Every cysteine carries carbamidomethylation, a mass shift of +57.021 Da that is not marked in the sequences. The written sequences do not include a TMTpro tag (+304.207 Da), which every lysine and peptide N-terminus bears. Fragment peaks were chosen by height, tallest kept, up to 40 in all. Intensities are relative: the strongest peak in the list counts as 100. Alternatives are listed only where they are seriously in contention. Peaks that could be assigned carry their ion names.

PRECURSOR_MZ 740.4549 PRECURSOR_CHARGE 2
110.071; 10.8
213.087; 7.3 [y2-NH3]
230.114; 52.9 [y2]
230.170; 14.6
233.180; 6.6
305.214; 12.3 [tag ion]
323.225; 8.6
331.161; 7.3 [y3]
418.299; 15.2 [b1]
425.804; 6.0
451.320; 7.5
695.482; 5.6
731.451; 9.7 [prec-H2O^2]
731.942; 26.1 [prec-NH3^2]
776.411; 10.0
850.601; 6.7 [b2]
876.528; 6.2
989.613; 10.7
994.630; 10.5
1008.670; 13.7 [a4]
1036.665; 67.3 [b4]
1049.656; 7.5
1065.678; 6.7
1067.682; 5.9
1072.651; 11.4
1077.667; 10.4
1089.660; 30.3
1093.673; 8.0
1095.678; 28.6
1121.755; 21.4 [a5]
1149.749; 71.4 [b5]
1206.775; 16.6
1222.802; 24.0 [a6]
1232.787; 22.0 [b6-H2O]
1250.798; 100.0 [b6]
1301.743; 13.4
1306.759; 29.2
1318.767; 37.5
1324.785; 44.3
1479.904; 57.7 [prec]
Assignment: LKGELTPN, probability 98%
PTMs: only the fixed ones
Formula: C54[13C]14H116N12[15N]4O19
From protein: Serine racemase (Srr, Q76EQ0)

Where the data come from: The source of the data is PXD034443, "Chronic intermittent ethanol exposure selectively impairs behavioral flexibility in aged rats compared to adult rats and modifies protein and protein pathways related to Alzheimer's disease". Origin (species): Rattus norvegicus. Sample details: material: hippocampus; time: young adult (8 weeks old at start); tmt mix: ethanol gavage and water gavage rats; fraction: 9. Proteins were cut into peptides with trypsin. The data come from Q Exactive HF.